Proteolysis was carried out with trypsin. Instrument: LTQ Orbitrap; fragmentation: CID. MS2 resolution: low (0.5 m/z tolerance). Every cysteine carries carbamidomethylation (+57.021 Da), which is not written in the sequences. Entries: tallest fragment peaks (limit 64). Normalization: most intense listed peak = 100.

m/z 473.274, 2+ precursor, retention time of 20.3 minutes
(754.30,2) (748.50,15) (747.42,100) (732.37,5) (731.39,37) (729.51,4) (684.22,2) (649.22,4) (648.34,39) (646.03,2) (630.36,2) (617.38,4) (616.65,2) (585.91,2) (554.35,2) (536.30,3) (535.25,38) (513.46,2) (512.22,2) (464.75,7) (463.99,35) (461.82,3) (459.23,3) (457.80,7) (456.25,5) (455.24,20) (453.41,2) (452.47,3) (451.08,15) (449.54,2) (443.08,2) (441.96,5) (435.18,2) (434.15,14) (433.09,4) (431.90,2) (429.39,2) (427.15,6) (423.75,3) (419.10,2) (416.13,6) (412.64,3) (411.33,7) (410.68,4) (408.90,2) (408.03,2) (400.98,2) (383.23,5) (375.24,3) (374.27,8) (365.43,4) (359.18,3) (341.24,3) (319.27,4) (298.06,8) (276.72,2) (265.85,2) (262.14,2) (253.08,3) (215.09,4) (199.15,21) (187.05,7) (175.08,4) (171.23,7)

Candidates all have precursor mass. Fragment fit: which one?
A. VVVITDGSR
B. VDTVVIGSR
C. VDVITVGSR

VVVITDGSR, candidate A.

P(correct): 99%
Annotation: 171.23: a2, 175.08: y1, 199.15: b2, 262.14: y2, 298.06: b3, 319.27: y3, 374.27: y7^2+, 411.33: b4, 434.15: y4, 435.18: y4 isotope, 463.99: precursor-18^2+, 535.25: y5, 536.30: y5 isotope, 630.36: y6-18, 648.34: y6, 649.22: y6 isotope, 747.42: y7, 748.50: y7 isotope